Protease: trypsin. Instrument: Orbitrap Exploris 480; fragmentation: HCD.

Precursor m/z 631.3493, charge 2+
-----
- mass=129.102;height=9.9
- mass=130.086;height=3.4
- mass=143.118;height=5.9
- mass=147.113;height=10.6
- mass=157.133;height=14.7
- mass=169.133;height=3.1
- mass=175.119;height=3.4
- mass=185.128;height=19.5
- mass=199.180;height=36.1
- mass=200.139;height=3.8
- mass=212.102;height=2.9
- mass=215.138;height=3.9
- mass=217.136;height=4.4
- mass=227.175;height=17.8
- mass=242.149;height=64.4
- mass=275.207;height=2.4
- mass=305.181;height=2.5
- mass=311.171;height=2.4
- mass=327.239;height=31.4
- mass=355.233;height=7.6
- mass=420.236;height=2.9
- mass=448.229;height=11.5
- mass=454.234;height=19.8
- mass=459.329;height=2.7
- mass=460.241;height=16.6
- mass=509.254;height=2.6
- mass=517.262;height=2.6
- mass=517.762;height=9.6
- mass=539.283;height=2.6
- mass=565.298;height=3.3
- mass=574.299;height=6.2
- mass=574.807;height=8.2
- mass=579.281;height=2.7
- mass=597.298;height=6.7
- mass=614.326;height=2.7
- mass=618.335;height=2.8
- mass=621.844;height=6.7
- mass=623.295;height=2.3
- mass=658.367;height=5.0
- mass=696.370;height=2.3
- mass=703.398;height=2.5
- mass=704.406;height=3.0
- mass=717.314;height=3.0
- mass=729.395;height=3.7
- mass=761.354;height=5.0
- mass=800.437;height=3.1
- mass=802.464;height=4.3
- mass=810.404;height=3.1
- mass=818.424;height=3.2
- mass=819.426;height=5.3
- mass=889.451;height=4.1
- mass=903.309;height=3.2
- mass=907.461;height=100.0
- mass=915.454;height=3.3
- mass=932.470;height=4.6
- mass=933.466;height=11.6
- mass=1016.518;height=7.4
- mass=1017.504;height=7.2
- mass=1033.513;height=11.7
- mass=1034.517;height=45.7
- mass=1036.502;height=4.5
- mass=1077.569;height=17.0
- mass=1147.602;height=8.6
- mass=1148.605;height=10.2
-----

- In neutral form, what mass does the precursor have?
  Using (m/z − 1.00728) × 2, the mass is 1260.684 Da.

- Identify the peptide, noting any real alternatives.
  IAGLPNVHPTDK, probability 99%

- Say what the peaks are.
  - 147.113: y1
- 460.241: y4
- 597.298: y5
- 696.370: y6
- 810.404: y7
- 907.461: y8
- 454.234: y8²⁺
- 1077.569: y10
- 539.283: y10²⁺
- 1148.605: y11
- 574.807: y11²⁺
- 185.128: b2
- 242.149: b3
- 355.233: b4
- 802.464: b8
- 129.102: y1-H2O
- 130.086: y1-NH3
- 579.281: y5-H2O
- 889.451: y8-H2O
- 157.133: a2
- 327.239: a4
- 212.102: int PN
- 311.171: int PNV
- 448.229: int PNVH